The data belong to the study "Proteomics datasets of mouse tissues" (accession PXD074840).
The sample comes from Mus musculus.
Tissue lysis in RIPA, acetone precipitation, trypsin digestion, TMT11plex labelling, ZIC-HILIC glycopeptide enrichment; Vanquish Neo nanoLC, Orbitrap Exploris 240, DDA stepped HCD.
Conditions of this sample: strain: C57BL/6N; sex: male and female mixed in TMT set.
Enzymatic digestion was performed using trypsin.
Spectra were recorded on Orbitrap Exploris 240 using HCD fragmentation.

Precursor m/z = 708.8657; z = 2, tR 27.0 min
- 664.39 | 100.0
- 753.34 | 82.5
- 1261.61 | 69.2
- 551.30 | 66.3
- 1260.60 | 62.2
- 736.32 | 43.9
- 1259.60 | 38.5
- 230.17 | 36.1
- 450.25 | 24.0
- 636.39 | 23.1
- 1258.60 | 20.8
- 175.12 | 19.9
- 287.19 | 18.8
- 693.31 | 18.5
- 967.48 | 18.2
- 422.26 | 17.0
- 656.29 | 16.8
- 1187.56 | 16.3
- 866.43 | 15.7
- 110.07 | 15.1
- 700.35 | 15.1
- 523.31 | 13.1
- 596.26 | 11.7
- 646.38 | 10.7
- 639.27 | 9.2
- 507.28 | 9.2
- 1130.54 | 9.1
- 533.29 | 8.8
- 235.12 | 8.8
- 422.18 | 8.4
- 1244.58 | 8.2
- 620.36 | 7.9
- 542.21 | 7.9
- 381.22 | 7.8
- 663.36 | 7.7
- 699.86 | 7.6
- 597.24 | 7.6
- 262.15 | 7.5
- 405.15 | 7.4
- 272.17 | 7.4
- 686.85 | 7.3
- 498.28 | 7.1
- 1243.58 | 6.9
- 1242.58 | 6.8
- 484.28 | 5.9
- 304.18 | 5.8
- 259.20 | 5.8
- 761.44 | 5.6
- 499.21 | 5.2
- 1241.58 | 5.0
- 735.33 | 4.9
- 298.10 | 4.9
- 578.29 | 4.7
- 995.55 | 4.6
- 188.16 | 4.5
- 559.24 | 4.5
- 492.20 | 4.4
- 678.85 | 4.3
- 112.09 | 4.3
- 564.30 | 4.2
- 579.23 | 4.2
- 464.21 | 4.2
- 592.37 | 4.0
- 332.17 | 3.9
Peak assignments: 175.12 is y1 +R, 262.15 is y2 +S, 422.18 is y3 +C[Carbamidomethyl], 559.24 is y4 +H, 656.29 is y5 +P, 753.34 is y6 +P, 866.43 is y7 +L, 967.48 is y8 +T, 1130.54 is y9 +Y, 287.19 is b1 +[TMT6plex]-G, 450.25 is b2 +Y, 551.30 is b3 +T, 664.39 is b4 +L, 761.44 is b5 +P, 995.55 is b7 +PH, 498.28 is b7 2+, 578.29 is b8 2+ +C[Carbamidomethyl], 405.15 is y3-NH3, 542.21 is y4-NH3, 639.27 is y5-NH3, 735.33 is y6-H2O, 736.32 is y6-NH3, 533.29 is b3-H2O, 646.38 is b4-H2O, 259.20 is a1, 422.26 is a2, 523.31 is a3, 636.39 is a4, 699.86 is prec-H2O 2+, 700.35 is prec-NH3 2+, 235.12 is int. PH, 298.10 is int. HC[Carbamidomethyl], 332.17 is int. PPH, 492.20 is int. PPHC[Carbamidomethyl], 579.23 is int. PPHC[Carbamidomethyl]S, 110.07 is imm(H), 112.09 is imm(R-NH3), 230.17 is cleaved tag
Shortlist:
- [TMT6plex]-GYTLPPHC[Carbamidomethyl]SR | high
Elemental formula: C59[13C]4H98N17[15N]O17S
Precursor error: -1.0 ppm
Bond coverage: 9 of 9
Taxon: Mus musculus
Precursor neutral mass: 1415.717 Da